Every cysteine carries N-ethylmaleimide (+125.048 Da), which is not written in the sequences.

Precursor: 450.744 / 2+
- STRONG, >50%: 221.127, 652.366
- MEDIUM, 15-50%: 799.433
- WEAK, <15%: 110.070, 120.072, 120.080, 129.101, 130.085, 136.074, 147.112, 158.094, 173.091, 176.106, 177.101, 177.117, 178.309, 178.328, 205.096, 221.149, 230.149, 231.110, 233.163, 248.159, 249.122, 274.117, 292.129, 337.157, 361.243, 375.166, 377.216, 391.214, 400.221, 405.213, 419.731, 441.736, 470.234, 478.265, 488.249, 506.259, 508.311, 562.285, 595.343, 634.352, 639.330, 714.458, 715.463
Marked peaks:
| m/z | ion |
|---|---|
| 147.11 | y1 +K |
| 248.16 | y2 +T |
| 361.24 | y3 +L |
| 508.31 | y4 +F |
| 595.34 | y5 +S |
| 652.37 | y6 +G |
| 799.43 | y7 +F |
| 400.22 | y7++ |
| 249.12 | b2 +TF |
| 129.10 | y1-H2O |
| 130.09 | y1-NH3 |
| 230.15 | y2-H2O |
| 634.35 | y6-H2O |
| 391.21 | y7-H2O++ |
| 231.11 | b2-H2O |
| 375.17 | b4-H2O |
| 221.13 | a2 |
| 441.74 | precursor-H2O++ |
| 177.10 | int FG-CO |
| 205.10 | int FG |
| 274.12 | int FGS-H2O |
| 292.13 | int FGS |
| 405.21 | int GSFL |
| 120.08 | immonium F |
Proposed sequence: TFGSFLTK, secure
Mods: none; Chemical formula: C43H65N9O12; Intensity explained: 89%; Bond coverage: 7 of 7; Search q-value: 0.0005; Residues whose order the peaks leave open: none

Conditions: Organisms in this study: Yarrowia lipolytica and Rhodotorula toruloides. Proteins were proteolysed with trypsin. MS/MS fragmentation: HCD.